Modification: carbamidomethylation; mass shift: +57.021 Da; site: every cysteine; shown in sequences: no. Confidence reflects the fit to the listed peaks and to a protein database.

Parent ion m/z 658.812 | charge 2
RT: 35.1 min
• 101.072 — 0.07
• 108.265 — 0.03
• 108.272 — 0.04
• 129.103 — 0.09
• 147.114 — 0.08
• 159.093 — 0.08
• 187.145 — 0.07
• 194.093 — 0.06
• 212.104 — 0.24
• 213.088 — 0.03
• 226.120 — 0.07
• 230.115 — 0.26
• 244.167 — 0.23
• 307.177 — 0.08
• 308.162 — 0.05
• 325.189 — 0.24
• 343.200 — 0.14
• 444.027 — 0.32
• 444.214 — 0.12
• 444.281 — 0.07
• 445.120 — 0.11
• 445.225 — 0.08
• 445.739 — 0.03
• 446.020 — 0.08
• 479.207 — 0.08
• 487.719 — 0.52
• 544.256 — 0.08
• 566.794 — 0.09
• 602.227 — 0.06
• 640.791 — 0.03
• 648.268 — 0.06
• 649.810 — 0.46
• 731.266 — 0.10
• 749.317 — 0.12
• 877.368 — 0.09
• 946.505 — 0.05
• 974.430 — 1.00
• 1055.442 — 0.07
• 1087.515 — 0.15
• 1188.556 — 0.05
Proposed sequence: QTLPQTCDEPK (99%)
PTMs: only the fixed ones | Calculated monoisotopic mass: 1315.6078 Da | Cleavages seen: 7 of 10 | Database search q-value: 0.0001 | Protein match: Alpha-2-macroglobulin (A2M, P01023) | Neutral mass: 1315.609 Da | Order not shown by the fragments: P4-Q5, C7-E9
Interpreted peaks: 101.072 -> a1, 129.103 -> y1-H2O, 147.114 -> y1, 212.104 -> b2-H2O, 213.088 -> b2-NH3, 226.120 -> int(PQ), 230.115 -> b2, 244.167 -> y2, 325.189 -> b3-H2O, 343.200 -> b3, 479.207 -> y8-NH3 2+, 487.719 -> y8 2+, 544.256 -> y9 2+, 602.227 -> int(PQTCD), 648.268 -> y5, 649.810 -> parent-H2O 2+, 731.266 -> int(PQTCDE), 749.317 -> y6, 974.430 -> y8, 1087.515 -> y9, 1188.556 -> y10

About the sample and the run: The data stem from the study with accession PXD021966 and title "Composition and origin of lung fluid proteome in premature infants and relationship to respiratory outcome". The sample is from Homo sapiens. Global proteomics of tracheal aspirate and plasma from intubated extremely premature infants with lung injury, to find the composition and origin of lung fluid proteins and candidate biomarkers of later respiratory outcome. This deposit contains tracheal aspirate and plasma runs from different infants. Experimental condition: material: tracheal aspirate; clinical group: intubated premature infant with lung injury. The peptides result from digestion with trypsin. These are HCD spectra acquired on Q Exactive.